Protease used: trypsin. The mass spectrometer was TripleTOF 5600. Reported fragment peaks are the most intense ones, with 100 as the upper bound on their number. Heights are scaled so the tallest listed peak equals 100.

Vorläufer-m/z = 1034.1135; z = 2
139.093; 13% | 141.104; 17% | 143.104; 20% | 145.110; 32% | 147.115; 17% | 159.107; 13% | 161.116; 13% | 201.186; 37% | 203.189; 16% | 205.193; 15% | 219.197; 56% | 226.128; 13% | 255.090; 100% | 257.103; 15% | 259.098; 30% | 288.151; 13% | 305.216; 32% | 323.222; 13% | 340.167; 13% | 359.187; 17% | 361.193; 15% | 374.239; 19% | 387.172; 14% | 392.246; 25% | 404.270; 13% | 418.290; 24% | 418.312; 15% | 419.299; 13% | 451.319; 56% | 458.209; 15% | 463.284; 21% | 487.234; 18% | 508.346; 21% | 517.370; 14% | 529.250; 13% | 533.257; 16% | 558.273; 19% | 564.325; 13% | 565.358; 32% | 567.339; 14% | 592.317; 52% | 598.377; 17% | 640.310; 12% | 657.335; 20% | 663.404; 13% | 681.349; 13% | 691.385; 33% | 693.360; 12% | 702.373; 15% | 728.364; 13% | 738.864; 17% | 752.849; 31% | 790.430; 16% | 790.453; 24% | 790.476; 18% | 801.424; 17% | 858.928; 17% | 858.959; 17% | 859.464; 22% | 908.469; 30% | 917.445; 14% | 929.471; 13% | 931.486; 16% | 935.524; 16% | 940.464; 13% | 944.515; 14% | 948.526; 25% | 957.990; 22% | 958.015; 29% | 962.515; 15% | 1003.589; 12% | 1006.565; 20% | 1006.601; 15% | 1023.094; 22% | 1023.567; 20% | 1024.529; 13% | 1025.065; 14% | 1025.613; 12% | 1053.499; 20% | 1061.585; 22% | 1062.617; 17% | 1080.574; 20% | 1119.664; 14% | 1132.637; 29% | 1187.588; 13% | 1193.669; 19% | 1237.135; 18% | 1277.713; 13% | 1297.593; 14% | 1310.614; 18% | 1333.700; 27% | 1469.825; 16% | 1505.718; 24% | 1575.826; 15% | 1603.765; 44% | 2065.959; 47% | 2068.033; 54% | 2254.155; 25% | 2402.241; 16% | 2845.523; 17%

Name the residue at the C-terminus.
K = lysine.

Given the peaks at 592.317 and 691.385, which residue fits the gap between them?
It works out to 99.068, which fits valine (V) (residue mass 99.068).

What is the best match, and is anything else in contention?
(+304.21)-SAEVVSAIAQELGGK(+304.21)
Chance of being right: 0.99

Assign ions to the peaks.
b1	392.246
y1	451.319
b2	463.284
y2	508.346
a3	564.325
y3	565.358
b3	592.317
b4	691.385
b5	790.453
b7	948.526
y7	1006.601
y8	1119.664
b9	1132.637
y10	1277.713